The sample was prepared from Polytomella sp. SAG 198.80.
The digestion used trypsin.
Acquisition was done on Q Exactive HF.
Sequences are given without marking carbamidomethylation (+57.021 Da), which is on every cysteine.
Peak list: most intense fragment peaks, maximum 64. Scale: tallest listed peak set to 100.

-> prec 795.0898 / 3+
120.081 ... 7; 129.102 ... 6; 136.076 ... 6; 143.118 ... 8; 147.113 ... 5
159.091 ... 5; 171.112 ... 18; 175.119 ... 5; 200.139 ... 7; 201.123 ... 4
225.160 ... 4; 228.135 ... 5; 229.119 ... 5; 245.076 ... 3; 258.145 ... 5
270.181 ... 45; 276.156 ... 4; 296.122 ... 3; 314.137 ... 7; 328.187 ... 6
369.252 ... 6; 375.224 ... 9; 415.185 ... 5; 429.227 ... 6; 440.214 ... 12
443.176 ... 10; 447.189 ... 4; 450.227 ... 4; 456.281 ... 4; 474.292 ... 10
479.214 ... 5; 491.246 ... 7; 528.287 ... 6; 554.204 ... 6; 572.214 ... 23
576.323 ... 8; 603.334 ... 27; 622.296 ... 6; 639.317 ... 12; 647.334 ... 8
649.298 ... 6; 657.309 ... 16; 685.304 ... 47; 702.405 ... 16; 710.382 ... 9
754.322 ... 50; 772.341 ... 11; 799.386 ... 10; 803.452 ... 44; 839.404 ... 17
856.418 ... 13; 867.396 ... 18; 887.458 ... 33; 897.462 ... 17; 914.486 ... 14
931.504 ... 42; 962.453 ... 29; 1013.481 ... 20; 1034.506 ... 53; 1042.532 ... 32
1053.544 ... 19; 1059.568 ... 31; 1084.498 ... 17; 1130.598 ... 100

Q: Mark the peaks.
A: {"147.113": "y1 +K", "276.156": "y2 +E", "375.224": "y3 +V", "474.292": "y4 +V", "603.334": "y5 +E", "702.405": "y6 +V", "803.452": "y7 +T", "931.504": "y8 +Q", "1059.568": "y9 +Q", "1130.598": "y10 +A", "171.112": "b2 +AV", "270.181": "b3 +V", "369.252": "b4 +V", "1053.544": "b10", "129.102": "y1-H2O", "258.145": "y2-H2O", "456.281": "y4-H2O", "914.486": "y8-NH3", "1042.532": "y9-NH3", "143.118": "a2", "201.123": "int. LS", "229.119": "int. VE", "245.076": "int. DE", "296.122": "int. PTD-H2O", "314.137": "int. PTD", "328.187": "int. VEV", "443.176": "int. PTDE", "685.304": "int. PTDEEL"}

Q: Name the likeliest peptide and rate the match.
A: {"AVVVPTDEELSIAQQTVEVVEK": "99%"}

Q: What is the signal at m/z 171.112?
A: The ion b2 accounts for m/z 171.112: the first 2 residues (AV), charge 1+.

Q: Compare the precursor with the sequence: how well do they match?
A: The computed m/z is 795.0916; the error is therefore -2.3 ppm.

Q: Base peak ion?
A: The signal at m/z 1130.598 is annotated y10: the last 10 residues (AQQTVEVVEK), charge 1+.